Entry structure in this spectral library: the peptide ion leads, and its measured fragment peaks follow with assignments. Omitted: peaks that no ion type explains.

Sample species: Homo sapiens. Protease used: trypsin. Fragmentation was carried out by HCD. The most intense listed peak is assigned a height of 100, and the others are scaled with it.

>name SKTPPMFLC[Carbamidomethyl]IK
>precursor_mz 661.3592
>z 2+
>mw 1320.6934
#1 m/z:104.054 h:4 label:imm. M
#2 m/z:120.082 h:22 label:imm. F
#3 m/z:129.103 h:90 label:y1-H2O
#4 m/z:130.087 h:5 label:y1-NH3
#5 m/z:147.114 h:10 label:y1
#6 m/z:198.125 h:10 label:b2-H2O
#7 m/z:199.110 h:9 label:b2-NH3
#8 m/z:216.136 h:80 label:b2
#9 m/z:260.198 h:6 label:y2
#10 m/z:299.173 h:12 label:b3-H2O
#11 m/z:317.184 h:41 label:b3
#12 m/z:420.230 h:9 label:y3
#13 m/z:454.743 h:11 label:y7 2+
#14 m/z:503.270 h:64 label:y8 2+
#15 m/z:544.786 h:5 label:y9-H2O 2+
#16 m/z:586.312 h:5 label:internal-PPMFL
#17 m/z:652.350 h:4 label:prec-H2O 2+
#18 m/z:680.383 h:8 label:y5
#19 m/z:746.337 h:7 label:internal-PPMFLC[Carbamidomethyl]
#20 m/z:811.422 h:5 label:y6
#21 m/z:908.479 h:35 label:y7
#22 m/z:1005.533 h:100 label:y8
#23 m/z:1088.572 h:7 label:y9-H2O
#24 m/z:1106.581 h:30 label:y9
Posterior probability: 0.99

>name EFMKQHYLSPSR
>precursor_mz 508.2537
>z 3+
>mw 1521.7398
#1 m/z:101.071 h:11 label:imm. Q
#2 m/z:102.055 h:9 label:a1
#3 m/z:104.053 h:14 label:imm. M
#4 m/z:110.071 h:38 label:imm. H
#5 m/z:120.081 h:20 label:imm. F
#6 m/z:136.075 h:100 label:imm. Y
#7 m/z:173.128 h:7 label:internal-LS-CO
#8 m/z:175.118 h:15 label:y1
#9 m/z:201.123 h:5 label:internal-LS
#10 m/z:249.122 h:20 label:a2
#11 m/z:259.107 h:3 label:b2-H2O
#12 m/z:260.142 h:4 label:internal-MK
#13 m/z:277.118 h:4 label:b2
#14 m/z:342.174 h:6 label:y3-NH3
#15 m/z:359.203 h:14 label:y3
#16 m/z:392.185 h:7 label:b6-H2O 2+
#17 m/z:421.216 h:7 label:y7-H2O 2+
#18 m/z:429.207 h:3 label:y4-NH3
#19 m/z:430.226 h:5 label:y7 2+
#20 m/z:446.235 h:40 label:y4
#21 m/z:465.240 h:3 label:y11 3+
#22 m/z:485.248 h:6 label:y8-H2O 2+
#23 m/z:502.250 h:10 label:prec-H2O 3+
#24 m/z:525.259 h:4 label:internal-MKQH
#25 m/z:558.300 h:8 label:y9 2+
#26 m/z:559.318 h:39 label:y5
#27 m/z:623.822 h:10 label:y10 2+
#28 m/z:646.298 h:4 label:b5-H2O
#29 m/z:722.381 h:21 label:y6
#30 m/z:783.357 h:13 label:b6-H2O
#31 m/z:801.377 h:4 label:b6
#32 m/z:859.442 h:9 label:y7
Posterior probability: 0.99